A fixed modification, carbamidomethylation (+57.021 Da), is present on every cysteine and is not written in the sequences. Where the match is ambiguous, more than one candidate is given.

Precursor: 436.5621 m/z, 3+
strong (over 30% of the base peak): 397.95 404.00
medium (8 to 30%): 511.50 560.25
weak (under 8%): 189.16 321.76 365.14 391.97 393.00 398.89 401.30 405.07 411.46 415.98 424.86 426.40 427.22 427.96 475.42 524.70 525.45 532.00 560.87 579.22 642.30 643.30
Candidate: STAVTLRPAPS[Phospho]K, probability 0.99
PTMs: phosphorylation on S11
Molecular formula: C53H95N16O20P
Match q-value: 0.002
From protein: Cation/H(+) antiporter 20 (CHX20, Q9M353)
Residues whose order the peaks leave open: S1-T2, L6-R7, P8-K12
Fragment matches: 404.00 prec-H3PO4+++ | 560.25 y10++ | 511.50 y10-H3PO4++ | 475.42 y8++ | 365.14 b7++ | 424.86 y7++ | 579.22 y5 | 524.70 y9++ | 189.16 b2

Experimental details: Organism(s): Arabidopsis thaliana. Sample details: material: guard cell protoplasts; extract: phosphopeptide enrichment (HAMMOC titania). The enzyme used for digestion was trypsin. Measurements were performed with LTQ Orbitrap as the instrument. MS2 resolution: low (0.5 m/z tolerance).